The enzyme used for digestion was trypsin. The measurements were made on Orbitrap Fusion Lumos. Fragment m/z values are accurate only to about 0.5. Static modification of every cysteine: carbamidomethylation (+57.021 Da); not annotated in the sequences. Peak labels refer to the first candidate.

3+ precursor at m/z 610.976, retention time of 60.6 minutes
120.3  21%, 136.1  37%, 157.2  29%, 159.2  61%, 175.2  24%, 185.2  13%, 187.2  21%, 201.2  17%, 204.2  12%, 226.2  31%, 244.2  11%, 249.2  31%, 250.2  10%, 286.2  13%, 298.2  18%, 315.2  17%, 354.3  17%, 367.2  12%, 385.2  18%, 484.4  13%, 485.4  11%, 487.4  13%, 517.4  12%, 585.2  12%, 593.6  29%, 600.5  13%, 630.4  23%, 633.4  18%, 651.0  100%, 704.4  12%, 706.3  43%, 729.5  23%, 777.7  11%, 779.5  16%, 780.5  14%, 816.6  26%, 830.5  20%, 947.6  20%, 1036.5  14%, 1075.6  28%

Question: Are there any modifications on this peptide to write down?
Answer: No reportable modification.

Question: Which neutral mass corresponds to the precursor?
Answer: Taking the proton mass 1.00728 off the m/z and then multiplying by 3 gives 1829.906 Da.

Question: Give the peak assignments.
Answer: [(175.2, "y(1)"), (487.4, "y(4)"), (244.2, "y(4)++"), (600.5, "y(5)"), (729.5, "y(6)"), (816.6, "y(7)"), (947.6, "y(8)"), (1075.6, "y(9)"), (651.0, "y(11)++"), (157.2, "y(1)-H2O"), (286.2, "y(2)-NH3"), (593.6, "y(10)-H2O++"), (385.2, "b(3)-H2O"), (159.2, "imm(W)")]

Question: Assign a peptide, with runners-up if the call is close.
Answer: ESWQPQQMSELALKR
How sure: firm, 99%

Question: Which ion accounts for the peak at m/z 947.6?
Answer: Ion y(8) is the peak at m/z 947.6: the last 8 residues (MSELALKR), charge 1+.

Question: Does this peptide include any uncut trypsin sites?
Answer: 1, on the C-terminal side of K14.

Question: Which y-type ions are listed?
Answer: y1, y4, y5, y6, y7, y8, y9 and y11.